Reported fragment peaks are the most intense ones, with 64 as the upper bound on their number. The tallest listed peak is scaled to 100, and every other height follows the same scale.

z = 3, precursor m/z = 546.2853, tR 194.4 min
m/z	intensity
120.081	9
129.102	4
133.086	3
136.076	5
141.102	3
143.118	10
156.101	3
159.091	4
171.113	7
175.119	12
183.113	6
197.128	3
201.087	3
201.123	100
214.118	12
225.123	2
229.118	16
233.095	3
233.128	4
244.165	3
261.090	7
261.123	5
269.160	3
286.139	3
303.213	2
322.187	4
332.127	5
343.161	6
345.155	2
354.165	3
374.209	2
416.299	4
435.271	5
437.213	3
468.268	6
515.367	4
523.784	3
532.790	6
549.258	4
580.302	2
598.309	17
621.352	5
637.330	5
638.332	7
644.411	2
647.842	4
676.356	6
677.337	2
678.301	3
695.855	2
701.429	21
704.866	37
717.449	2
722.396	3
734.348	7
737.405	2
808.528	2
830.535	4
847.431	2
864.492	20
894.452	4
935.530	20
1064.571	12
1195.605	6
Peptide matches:
- DLGGVMEAYGEVLKR - very high, 99%
Modifications: none; Precursor error: +3.1 ppm; Matched intensity: 74%; Precursor neutral mass: 1635.834 Da; Stretches of unproven order: D1-L2
Peak labels:
ion	m/z
immonium Y	136.076
internal LG-CO	143.118
internal LG	171.113
y1+	175.119
internal EA	201.087
a2+	201.123
internal GGV	214.118
b2+	229.118
internal ME-CO	233.095
internal ME	261.090
b3+	286.139
y2+	303.213
internal MEA	332.127
b4+	343.161
y3+	416.299
y8++	468.268
y4+	515.367
y9-H2O++	523.784
y9++	532.790
y10++	598.309
y5+	644.411
y11++	647.842
y12++	676.356
y13-H2O++	695.855
y6+	701.429
y13++	704.866
y7+	864.492
y8+	935.530
y9+	1064.571
y10+	1195.605

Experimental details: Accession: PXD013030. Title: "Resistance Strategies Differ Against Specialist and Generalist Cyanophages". Sample conditions: organism: Synechococcus; treatment: uninfected. Digested with trypsin. Instrument: Q Exactive; fragmentation: HCD.